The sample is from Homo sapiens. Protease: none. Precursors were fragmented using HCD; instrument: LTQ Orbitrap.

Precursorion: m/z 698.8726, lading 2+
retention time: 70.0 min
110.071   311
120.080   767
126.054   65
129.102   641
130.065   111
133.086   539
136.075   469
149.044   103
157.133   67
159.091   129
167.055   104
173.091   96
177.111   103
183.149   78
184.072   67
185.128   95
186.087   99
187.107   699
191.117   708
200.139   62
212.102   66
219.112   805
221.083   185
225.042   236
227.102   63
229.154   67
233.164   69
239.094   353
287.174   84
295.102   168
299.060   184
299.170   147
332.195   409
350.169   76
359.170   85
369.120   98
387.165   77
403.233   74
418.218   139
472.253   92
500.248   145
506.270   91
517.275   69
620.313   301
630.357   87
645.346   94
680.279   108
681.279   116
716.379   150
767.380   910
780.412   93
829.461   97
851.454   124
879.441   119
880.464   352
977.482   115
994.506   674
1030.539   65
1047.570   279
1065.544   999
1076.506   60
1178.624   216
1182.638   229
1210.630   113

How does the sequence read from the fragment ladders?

The precursor has m/z 698.8726 and charge 2+, which gives a neutral mass of 1395.731 Da.

y series, read from the C-terminus, starting from water plus a proton (19.018):
y2 187.107: +168.089 = a gap that fits A + P (order open)
y3 350.169: +163.062 = Y
y4 506.270: +156.101 = R
y5 620.313: +114.043 = N
y6 767.380: +147.067 = F
y7 880.464: +113.084 = L/I
y8 994.506: +114.042 = N
y9 1065.544: +71.038 = A
y10 1178.624: +113.080 = L/I
Mass difference, last y ion to MH+: 218.11 = a gap that fits A + F (order open)

The b ions, taken from the N-terminus, build up from a proton (1.007):
b2 219.112: +218.105 = a gap that fits A + F (order open)
b3 332.195: +113.083 = L/I
b4 403.233: +71.038 = A
b5 517.275: +114.042 = N
b6 630.357: +113.082 = L/I
b ion 1047.570: +417.213 = residues left unassigned
b ion 1210.630: +163.060 = Y
End of the b ladder to MH+ - H2O: 168.10 = a gap that fits A + P (order open)

That gives <gap 218.105>LANLFNRY<gap 168.089>; these steps do not settle the rest. Read L as L or I.

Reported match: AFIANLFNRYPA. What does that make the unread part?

AF weighs 218.106, for the gap of 218.105.
PA weighs 168.090, for the gap of 168.089.
Its calculated mass is 1395.730 Da, and the precursor gives 1395.731.

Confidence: 0.99
Assignments: y9+ = 1065.544, y6+ = 767.380, b2+ = 219.112, immonium F = 120.080, a2+ = 191.117, y2+ = 187.107, y8+ = 994.506, immonium Y = 136.075, b3+ = 332.195, y7+ = 880.464, y5+ = 620.313, b9+ = 1047.570, a10+ = 1182.638, y10+ = 1178.624, internal-IAN = 299.170, b5-NH3+ = 500.248, internal-FNR = 418.218, y8-NH3+ = 977.482, b10+ = 1210.630, internal-AN = 186.087, internal-IA = 185.128, b11-H2O++ = 645.346, y4+ = 506.270, b6+ = 630.357, y3+ = 350.169, b4+ = 403.233, b5+ = 517.275, internal-IA-CO = 157.133, b9-NH3+ = 1030.539